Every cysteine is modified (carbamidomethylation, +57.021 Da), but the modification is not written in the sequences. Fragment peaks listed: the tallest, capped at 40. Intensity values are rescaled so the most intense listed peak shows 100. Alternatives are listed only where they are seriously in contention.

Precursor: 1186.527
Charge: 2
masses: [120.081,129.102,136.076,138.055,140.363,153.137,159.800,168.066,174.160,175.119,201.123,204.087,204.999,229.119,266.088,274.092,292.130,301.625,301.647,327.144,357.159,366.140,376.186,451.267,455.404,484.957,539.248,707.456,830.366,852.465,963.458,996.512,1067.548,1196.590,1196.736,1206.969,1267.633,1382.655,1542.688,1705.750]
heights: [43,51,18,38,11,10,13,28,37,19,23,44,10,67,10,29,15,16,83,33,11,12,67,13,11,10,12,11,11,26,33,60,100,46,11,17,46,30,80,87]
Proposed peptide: DLFYQYCDAEAGSSGSGIYIR [99%]
Mods: only the fixed ones
Molecular formula: C104H150N26O36S
Calculated monoisotopic mass: 2371.0427 Da
Share of listed intensity explained: 59%
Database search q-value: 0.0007
Protein: Inactive serine protease 35 (prss35.S, A0A1L8G3L1)
Protein positions: 338-358
Identified fragments: 175.12: y_1; 451.27: y_3; 852.47: y_8; 996.51: y_10; 1067.55: y_11; 1196.59: y_12; 1267.63: y_13; 1382.66: y_14; 1542.69: y_15; 1705.75: y_16; 229.12: b_2; 376.19: b_3; 539.25: b_4; 830.37: b_6; 201.12: a_2; 292.13: int YQ; 120.08: F immonium; 136.08: Y immonium

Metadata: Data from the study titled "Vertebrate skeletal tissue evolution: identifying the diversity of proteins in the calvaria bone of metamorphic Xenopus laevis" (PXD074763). The material is from Xenopus laevis. The study characterises the protein composition of calvaria (frontoparietal) bone from metamorphic Xenopus laevis tadpoles, to compare variation between sister proteins produced by gene duplication. Bone matrix proteins were extracted sequentially with guanidine (E1) and then EDTA (E2) and analysed by shotgun proteomics. Recorded for this sample: material: calvaria bone (frontoparietal); time: stage NF60 (metamorphic tadpole). Proteins were cut into peptides with trypsin. Instrument used: Q Exactive HF-X. Fragment peaks have been charge-reduced to 1+ wherever their charge could be determined.